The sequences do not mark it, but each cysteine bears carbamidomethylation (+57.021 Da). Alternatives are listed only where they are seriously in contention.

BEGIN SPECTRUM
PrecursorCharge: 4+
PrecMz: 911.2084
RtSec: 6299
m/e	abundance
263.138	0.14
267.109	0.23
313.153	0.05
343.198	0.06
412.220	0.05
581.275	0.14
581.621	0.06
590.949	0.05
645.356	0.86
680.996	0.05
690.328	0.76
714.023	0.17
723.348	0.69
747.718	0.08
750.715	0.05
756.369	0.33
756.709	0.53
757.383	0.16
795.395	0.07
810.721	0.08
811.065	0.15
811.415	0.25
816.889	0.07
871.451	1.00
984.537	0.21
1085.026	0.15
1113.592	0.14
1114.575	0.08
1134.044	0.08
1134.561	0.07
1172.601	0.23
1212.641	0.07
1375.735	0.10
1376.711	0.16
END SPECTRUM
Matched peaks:
ion	m/z
y7	645.356
y9	871.451
y10	984.537
y11	1113.592
y12	1212.641
y13	1375.735
b2	267.109
b6	581.275
b8	795.395
b16++	816.889
b20+++	690.328
b21+++	723.348
b22++	1134.044
b22+++	756.369
b23+++	810.721
y8-NH3	757.383
int. VY	263.138
int. PGGT	313.153
int. ATIG	343.198
int. PGGTV	412.220
b22+++ 13C	756.709
Interpretation: HEGSVATIGITDHAQDHLGEVVYVELPEPGGTVSK (confidence 90%)
Mods: none
Precursor error: +1.0 ppm
Matched intensity: 79%
From protein: Glycine cleavage system H protein (LOC100785811, A0A0R4J4A7)
Species: Glycine max
Observed mass: 3640.804 Da

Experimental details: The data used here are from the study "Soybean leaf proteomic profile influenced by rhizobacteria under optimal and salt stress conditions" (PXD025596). The sample was taken from Glycine max. Conditions of this sample: material: leaf; setting: growth chamber, vermiculite; time: 28 days after planting. The peptides come from proteins digested with trypsin. Run on Q Exactive HF.